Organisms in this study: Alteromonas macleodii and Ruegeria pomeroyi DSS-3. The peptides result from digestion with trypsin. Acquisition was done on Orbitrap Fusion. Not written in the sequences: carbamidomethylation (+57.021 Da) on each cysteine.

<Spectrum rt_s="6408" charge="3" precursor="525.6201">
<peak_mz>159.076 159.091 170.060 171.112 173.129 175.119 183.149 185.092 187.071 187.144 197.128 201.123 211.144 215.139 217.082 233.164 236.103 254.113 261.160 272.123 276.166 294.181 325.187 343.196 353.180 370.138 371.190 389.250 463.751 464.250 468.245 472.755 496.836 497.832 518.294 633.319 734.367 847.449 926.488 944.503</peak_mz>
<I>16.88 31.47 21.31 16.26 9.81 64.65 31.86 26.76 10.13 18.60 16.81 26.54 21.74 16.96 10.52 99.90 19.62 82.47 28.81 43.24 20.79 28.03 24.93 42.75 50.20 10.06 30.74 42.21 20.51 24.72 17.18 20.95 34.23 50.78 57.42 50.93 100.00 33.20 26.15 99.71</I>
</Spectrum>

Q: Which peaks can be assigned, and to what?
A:
- y1, 175.119
- internal PL-CO, 183.149
- internal PS, 185.092
- internal LT-CO, 187.144
- internal VP, 197.128
- internal PL, 211.144
- internal LT, 215.139
- internal TD, 217.082
- a2, 233.164
- internal PSS-H2O, 254.113
- b2, 261.160
- internal PSS, 272.123
- y2, 276.166
- internal PSSV, 371.190
- y3, 389.250
- y8-H2O^2, 463.751
- internal PSSVP, 468.245
- y8^2, 472.755
- y4, 518.294
- y5, 633.319
- y6, 734.367
- y7, 847.449
- y8-H2O, 926.488
- y8, 944.503

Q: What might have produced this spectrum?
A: LFPSSVPLTDELTR [secure, 99%]